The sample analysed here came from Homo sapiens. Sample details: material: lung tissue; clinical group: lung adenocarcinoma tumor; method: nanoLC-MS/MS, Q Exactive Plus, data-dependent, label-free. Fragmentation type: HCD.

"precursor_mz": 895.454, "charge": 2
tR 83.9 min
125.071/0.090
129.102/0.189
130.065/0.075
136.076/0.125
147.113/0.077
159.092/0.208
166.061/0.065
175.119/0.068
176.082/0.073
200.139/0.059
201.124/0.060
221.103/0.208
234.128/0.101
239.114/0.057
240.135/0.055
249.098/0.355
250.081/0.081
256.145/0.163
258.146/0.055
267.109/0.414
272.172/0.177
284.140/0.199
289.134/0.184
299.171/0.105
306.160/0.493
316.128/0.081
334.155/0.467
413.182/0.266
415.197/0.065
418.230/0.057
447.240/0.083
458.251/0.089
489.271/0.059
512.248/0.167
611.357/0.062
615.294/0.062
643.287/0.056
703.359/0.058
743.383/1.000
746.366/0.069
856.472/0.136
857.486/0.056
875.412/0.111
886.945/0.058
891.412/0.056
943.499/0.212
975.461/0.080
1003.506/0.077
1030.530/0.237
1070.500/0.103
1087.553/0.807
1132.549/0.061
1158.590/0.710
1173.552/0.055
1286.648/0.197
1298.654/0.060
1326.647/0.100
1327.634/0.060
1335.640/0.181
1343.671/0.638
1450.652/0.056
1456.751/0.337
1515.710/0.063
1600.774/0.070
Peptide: WFLGQAGSSIPSTWPR
Match confidence: 0.99
Modifications: none
Formula: C84H120N22O22
Theoretical neutral mass: 1788.8948 Da
Cleavages seen: 12 of 15
Protein match: 5'-3' exonuclease PLD3 (PLD3, Q8IV08)
Species: Homo sapiens
Fragment matches:
743.383 → y6
1087.553 → y10
1158.590 → y11
1343.671 → y13
306.160 → a2
334.155 → b2
1456.751 → y14
1030.530 → y9
943.499 → y8
159.092 → Imm-W
284.140 → internal WP
1286.648 → y12
272.172 → y2
256.145 → internal WP-CO
856.472 → y7
299.171 → internal LGQ
1326.647 → y13-NH3
458.251 → y3
447.240 → b3
175.119 → y1
615.294 → b5-NH3
201.124 → internal SI
886.945 → prec-NH3++
703.359 → b6